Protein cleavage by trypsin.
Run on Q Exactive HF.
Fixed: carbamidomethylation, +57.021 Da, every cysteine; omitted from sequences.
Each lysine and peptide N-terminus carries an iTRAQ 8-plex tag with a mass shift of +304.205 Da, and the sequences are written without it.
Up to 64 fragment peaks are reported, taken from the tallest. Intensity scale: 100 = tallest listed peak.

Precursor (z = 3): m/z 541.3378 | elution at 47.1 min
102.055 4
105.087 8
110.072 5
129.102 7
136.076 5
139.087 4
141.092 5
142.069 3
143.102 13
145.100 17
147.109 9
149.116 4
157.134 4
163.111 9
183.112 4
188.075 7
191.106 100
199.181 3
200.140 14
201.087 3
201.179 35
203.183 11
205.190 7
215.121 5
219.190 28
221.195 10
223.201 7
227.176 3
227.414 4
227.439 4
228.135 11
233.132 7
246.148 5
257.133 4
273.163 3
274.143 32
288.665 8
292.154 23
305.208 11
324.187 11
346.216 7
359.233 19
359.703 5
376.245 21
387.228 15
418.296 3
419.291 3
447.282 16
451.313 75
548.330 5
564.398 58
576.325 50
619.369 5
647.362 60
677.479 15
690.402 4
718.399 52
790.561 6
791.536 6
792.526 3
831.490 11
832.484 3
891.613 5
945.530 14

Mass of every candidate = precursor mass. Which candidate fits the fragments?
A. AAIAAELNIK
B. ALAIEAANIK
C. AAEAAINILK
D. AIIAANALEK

C, AAEAAINILK. b and y ion matches: 6 for A, 3 for B, 11 for C and 2 for D.

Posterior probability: 0.99
Peak annotations:
mz,ion
102.055,imm. E
199.181,internal-IL-28
200.140,internal-IN-28
201.087,internal-AE
227.176,internal-IL
228.135,internal-IN
305.208,whole tag
376.245,b1
419.291,a2
447.282,b2
451.313,y1
548.330,a3
564.398,y2
576.325,b3
619.369,a4
647.362,b4
677.479,y3
690.402,a5
718.399,b5
791.536,y4
831.490,b6
945.530,b7